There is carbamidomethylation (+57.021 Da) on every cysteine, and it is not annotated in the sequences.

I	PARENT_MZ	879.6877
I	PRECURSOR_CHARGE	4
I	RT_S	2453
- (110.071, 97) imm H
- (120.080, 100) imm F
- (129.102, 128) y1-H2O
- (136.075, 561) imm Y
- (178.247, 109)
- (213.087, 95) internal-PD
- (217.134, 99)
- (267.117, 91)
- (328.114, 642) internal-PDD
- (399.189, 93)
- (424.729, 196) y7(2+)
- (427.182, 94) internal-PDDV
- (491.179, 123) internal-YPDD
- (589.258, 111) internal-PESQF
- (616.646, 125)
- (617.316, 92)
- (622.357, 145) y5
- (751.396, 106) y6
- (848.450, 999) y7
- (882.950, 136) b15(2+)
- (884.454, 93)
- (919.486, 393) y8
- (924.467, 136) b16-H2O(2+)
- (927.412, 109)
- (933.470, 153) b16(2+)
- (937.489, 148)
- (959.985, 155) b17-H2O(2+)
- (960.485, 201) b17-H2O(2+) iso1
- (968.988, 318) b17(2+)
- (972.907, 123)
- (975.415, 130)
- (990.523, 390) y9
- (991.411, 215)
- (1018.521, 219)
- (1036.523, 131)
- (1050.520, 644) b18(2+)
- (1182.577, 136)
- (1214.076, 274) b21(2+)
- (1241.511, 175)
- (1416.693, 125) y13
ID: KRQPDMVM(+15.99)VAVHLNETAYPDDVAAPESQFIK, low, 55%; or KRQPDM(+15.99)VMVAVHLNETAYPDDVAAPESQFIK, very low, 30%
Observed mass: 3514.722 Da

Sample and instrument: The sample analysed here came from Prevotella intermedia ATCC 25611 = DSM 20706. The sample: strain: ATCC 25611. Proteolysis: trypsin. The mass spectrometer used for acquisition was Orbitrap Fusion Lumos.